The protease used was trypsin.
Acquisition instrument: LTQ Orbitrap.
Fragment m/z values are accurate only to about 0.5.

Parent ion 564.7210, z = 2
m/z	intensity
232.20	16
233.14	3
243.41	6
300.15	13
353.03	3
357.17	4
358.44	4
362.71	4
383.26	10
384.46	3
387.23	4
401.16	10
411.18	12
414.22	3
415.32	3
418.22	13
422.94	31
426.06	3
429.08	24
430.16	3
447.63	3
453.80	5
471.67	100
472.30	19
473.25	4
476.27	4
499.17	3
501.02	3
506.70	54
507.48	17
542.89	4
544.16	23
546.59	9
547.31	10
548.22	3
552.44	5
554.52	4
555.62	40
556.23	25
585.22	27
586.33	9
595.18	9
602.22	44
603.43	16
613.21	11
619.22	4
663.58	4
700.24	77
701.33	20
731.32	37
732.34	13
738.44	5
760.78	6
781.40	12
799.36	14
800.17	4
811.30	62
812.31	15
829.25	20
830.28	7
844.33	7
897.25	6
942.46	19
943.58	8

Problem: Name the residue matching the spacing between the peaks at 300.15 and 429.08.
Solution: It works out to 128.93, which fits glutamate (E) (residue mass 129.04).

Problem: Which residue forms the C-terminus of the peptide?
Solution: R (arginine).

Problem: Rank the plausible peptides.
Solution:
* ADLEDS[Phospho]WGR | confident

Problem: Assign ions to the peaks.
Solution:
| m/z | ion |
|---|---|
| 232.20 | y2 |
| 300.15 | b3 |
| 401.16 | y3-NH3 or a4 |
| 411.18 | b4-H2O |
| 418.22 | y3 |
| 422.94 | y7-H3PO4++ |
| 429.08 | b4 |
| 430.16 | b4 13C |
| 471.67 | y7++ |
| 544.16 | b5 |
| 555.62 | precursor-H2O++ |
| 585.22 | y4 |
| 586.33 | y4 13C |
| 602.22 | y5-H3PO4 |
| 613.21 | b6-H3PO4 |
| 700.24 | y5 |
| 701.33 | y5 13C |
| 731.32 | y6-H3PO4 |
| 732.34 | y6-H3PO4 13C |
| 799.36 | b7-H3PO4 |
| 800.17 | b7-H3PO4 13C |
| 829.25 | y6 |
| 830.28 | y6 13C |
| 844.33 | y7-H3PO4 |
| 897.25 | b7 |
| 942.46 | y7 |
| 943.58 | y7 13C |

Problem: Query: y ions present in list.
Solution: y2, y3, y4, y5, y6 and y7.

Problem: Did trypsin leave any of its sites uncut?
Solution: None.

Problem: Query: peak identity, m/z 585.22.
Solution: Ion: y4. m/z: 585.22. Corresponds to the last 4 residues (SWGR), charge 1+.

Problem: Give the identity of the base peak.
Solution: m/z 471.67, ion y7++, the last 7 residues (LEDSWGR), charge 2+.